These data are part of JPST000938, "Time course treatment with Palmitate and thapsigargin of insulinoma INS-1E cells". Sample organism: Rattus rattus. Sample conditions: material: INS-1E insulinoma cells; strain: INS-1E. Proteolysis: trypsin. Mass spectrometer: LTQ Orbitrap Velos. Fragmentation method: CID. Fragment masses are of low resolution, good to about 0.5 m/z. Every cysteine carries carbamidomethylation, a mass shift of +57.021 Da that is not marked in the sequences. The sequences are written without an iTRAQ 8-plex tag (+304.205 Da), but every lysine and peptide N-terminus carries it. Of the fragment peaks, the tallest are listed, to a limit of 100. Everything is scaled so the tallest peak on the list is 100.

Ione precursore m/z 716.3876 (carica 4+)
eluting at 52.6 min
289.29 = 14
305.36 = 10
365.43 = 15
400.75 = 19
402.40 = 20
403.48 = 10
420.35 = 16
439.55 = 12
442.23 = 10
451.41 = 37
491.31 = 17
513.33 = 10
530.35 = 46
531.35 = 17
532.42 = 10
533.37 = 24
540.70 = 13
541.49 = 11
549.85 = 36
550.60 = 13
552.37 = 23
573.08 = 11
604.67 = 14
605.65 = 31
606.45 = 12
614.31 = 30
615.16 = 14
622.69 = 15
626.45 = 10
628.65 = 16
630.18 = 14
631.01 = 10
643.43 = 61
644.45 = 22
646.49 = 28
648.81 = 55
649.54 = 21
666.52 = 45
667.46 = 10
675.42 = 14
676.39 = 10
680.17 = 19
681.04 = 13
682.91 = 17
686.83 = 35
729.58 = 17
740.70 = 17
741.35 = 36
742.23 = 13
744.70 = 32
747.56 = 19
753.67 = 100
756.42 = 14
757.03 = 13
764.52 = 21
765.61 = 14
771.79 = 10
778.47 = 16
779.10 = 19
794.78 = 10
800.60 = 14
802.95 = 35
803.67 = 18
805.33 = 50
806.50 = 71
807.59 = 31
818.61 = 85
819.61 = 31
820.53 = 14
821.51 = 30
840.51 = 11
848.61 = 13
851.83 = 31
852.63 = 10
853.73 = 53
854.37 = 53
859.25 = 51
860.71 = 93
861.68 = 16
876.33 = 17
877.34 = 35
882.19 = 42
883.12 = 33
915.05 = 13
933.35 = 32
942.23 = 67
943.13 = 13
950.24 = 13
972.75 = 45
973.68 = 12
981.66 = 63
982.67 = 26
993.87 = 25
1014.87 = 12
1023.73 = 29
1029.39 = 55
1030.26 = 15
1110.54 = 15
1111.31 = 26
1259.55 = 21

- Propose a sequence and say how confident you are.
  DSVSALSDKTSEDLYLQLNR (99%)

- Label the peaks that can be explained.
  289.29 y2; 402.40 y3; 420.35 b1; 513.33 y4-NH3; 530.35 y4; 531.35 y4 M+1; 643.43 y5; 644.45 y5 M+1; 675.42 b4-H2O; 756.42 b9++; 764.52 b5; 806.50 y6; 807.59 y6 M+1; 877.34 b6; 915.05 b12++; 950.24 y13++; 972.75 b13++; 993.87 y14++; 1029.39 b14++; 1110.54 b15++